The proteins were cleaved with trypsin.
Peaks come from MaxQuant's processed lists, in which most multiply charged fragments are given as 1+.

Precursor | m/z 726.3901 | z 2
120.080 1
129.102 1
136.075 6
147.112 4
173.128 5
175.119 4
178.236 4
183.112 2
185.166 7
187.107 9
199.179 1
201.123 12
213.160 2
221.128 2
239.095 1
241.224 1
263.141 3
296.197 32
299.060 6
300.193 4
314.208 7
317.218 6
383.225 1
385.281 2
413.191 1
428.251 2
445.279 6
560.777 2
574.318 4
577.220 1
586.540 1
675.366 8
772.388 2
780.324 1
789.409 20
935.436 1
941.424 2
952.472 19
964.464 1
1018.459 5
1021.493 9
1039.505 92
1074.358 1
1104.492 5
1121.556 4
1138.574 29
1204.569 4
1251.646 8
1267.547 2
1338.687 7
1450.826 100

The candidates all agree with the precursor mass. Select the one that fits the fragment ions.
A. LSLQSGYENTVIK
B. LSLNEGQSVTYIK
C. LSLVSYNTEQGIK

Option C. Matched b and y ions: 6 for A, 7 for B and 13 for C.

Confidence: secure
Annotated peaks: y1-H2O (129.102), immonium Y (136.075), y1 (147.112), a2 (173.128), b2-H2O (183.112), internal-LV-CO (185.166), internal-VS (187.107), b2 (201.123), internal-LV (213.160), b3-H2O (296.197), y3-NH3 (300.193), b3 (314.208), y3 (317.218), y4-NH3 (428.251), y4 (445.279), y5 (574.318), y6 (675.366), y7-NH3 (772.388), y7 (789.409), y8 (952.472), y9-H2O (1021.493), y9 (1039.505), y10-NH3 (1121.556), y10 (1138.574), y11 (1251.646), y12 (1338.687)